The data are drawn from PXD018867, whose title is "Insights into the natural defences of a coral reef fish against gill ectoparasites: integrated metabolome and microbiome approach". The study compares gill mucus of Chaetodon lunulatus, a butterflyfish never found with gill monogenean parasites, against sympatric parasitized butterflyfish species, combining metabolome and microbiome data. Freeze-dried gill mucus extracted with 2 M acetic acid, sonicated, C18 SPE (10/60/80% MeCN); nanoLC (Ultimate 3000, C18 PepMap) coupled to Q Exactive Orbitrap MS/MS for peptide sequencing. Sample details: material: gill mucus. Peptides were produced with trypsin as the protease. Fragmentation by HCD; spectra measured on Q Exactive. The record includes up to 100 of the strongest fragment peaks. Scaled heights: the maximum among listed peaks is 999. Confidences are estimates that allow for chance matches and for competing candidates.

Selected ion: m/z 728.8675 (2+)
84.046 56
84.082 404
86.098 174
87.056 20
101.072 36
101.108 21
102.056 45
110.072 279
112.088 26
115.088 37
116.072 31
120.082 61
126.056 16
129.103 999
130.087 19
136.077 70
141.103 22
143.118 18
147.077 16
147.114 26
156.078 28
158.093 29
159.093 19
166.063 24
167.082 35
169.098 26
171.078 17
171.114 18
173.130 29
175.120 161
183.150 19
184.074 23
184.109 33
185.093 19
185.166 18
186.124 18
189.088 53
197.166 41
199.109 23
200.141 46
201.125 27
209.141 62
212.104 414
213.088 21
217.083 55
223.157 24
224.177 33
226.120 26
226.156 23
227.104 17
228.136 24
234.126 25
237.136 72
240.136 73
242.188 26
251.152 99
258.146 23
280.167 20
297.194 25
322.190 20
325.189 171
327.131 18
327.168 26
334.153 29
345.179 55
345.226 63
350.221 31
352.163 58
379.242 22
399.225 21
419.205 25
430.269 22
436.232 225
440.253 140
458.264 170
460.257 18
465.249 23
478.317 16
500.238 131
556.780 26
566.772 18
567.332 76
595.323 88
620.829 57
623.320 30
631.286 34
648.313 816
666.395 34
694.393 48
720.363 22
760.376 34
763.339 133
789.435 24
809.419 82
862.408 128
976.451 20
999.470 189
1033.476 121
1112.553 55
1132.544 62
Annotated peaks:
175.120	y1 +R
322.190	y2 +F
436.232	y3 +N
648.313	y5 +PD
763.339	y6 +D
862.408	y7 +V
999.470	y8 +H
500.238	y8²⁺
1112.553	y9 +L
556.780	y9²⁺
620.829	y10²⁺ +K
217.083	b2 +SE
345.179	b3 +K
458.264	b4 +L
595.323	b5 +H
694.393	b6 +V
809.419	b7 +D
158.093	y1-NH3
419.205	y3-NH3
631.286	y5-NH3
327.168	b3-H2O
440.253	b4-H2O
189.088	a2
430.269	a4
666.395	a6
185.093	DP-CO internal
209.141	HV-CO internal
213.088	DP internal
223.157	LH-CO internal
237.136	HV internal
240.136	EK-H2O internal
242.188	KL internal
251.152	LH internal
258.146	EK internal
327.131	PDN internal
350.221	LHV internal
352.163	HVD internal
465.249	LHVD internal
478.317	KLHV internal
84.046	Imm-E-H2O
84.082	Imm-K-NH3
86.098	Imm-L/I
87.056	Imm-N
101.108	Imm-K
102.056	Imm-E
110.072	Imm-H
112.088	Imm-R-NH3
120.082	Imm-F
Candidate sequences:
  SEKLHVDPDNFR: 0.99
Molecular formula: C63H97N19O21
Calculated mass: 1455.7106 Da
Neutral mass: 1455.720 Da
Specificity: one end was not made by the enzyme
Residues whose order the peaks leave open: S1-E2, P8-D9